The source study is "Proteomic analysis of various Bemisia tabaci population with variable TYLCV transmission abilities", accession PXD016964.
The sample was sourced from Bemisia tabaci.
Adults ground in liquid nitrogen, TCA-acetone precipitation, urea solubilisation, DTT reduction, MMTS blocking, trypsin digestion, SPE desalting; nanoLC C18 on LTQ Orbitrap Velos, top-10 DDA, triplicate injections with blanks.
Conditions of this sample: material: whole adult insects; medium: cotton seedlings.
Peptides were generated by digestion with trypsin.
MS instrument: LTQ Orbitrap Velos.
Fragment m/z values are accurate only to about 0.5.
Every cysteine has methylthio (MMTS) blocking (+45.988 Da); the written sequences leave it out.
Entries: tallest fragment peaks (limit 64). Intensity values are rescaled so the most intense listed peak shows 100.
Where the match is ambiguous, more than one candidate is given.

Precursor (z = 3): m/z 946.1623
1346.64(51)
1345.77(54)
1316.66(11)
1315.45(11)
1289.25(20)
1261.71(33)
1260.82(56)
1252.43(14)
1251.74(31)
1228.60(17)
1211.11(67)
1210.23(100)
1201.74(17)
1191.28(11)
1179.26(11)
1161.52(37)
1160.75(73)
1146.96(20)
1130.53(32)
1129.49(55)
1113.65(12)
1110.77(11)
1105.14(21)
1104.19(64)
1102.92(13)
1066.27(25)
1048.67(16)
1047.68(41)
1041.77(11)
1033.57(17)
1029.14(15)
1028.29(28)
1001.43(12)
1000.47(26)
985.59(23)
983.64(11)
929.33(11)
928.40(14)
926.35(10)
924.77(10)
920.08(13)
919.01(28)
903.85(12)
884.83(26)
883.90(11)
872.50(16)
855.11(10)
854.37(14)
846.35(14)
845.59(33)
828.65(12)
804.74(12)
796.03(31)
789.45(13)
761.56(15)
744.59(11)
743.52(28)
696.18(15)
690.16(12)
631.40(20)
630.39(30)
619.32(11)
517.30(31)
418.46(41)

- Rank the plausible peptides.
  {"VAPIHAEAPEFVEMSVEQEILVTGIK": "99%"}

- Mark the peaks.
  418.46 y4, 517.30 y5, 630.39 y6, 696.18 b13++, 743.52 y7, 744.59 y7 isotope, 761.56 b14++, 789.45 b8, 796.03 b15-H2O++, 804.74 b15++, 845.59 b16-H2O++, 854.37 b16++ or y8-H2O, 872.50 y8, 919.01 b17++, 1000.47 y9, 1001.43 y9 isotope, 1047.68 b19++, 1104.19 b20++, 1129.49 y10, 1130.53 y10 isotope, 1160.75 b21++, 1210.23 b22++, 1228.60 y11 or y22++, 1251.74 b23-H2O++, 1260.82 b23++, 1289.25 b24++, 1345.77 b25++

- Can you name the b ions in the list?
  b8, b13, b14, b15, b17, b19, b20, b21, b22, b23, b24 and b25.

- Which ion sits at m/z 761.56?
  The ion at m/z 761.56 is b14++, corresponding to the first 14 residues (VAPIHAEAPEFVEM), charge 2+.

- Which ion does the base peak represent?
  The ion b22++ accounts for m/z 1210.23: the first 22 residues (VAPIHAEAPEFVEMSVEQEILV), charge 2+.